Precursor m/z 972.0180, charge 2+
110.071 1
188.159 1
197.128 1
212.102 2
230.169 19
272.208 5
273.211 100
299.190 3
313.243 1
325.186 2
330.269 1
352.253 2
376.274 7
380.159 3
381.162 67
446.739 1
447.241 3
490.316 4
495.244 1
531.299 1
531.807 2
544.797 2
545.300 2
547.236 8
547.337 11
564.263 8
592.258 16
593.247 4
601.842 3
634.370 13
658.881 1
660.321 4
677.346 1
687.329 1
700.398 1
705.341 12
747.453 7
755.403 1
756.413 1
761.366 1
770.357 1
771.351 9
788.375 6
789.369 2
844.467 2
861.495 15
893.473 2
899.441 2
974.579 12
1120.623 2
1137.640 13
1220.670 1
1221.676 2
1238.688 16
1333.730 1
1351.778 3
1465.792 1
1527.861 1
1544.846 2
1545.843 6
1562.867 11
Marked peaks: 212.10 is int PN, 230.17 is whole tag, 325.19 is int PNL, 376.27 is y1, 381.16 is b1, 490.32 is y2, 547.34 is y3, 564.26 is a3, 592.26 is b3, 634.37 is y4, 677.35 is a4, 687.33 is b4-18, 705.34 is b4, 747.45 is y5, 788.38 is b5-18, 789.37 is b5-17, 844.47 is y6-17, 861.50 is y6, 974.58 is y7, 1120.62 is y8-17, 1137.64 is y8, 1220.67 is y9-18, 1238.69 is y9, 1351.78 is y10, 1544.85 is y12-18, 1545.84 is y12-17, 1562.87 is y12
Match: [TMT6plex]-C[Trioxidation]PNLTYLNLSGNK[TMT6plex] 90%
Calculated mass: 1942.0236 Da | Precursor mass error: -1.1 ppm | Bond coverage: 11 of 12 | Precursor neutral mass: 1942.021 Da | Order not fixed by the main ion series: P2-N3

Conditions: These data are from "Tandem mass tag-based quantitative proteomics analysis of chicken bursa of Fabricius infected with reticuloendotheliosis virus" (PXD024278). Source species: Gallus gallus. Experimental condition: strain: specific-pathogen-free chicken; material: bursa of Fabricius; fraction: 8. Proteolytic enzyme: trypsin. For these measurements the instrument was Q Exactive Plus and fragmentation was done by HCD.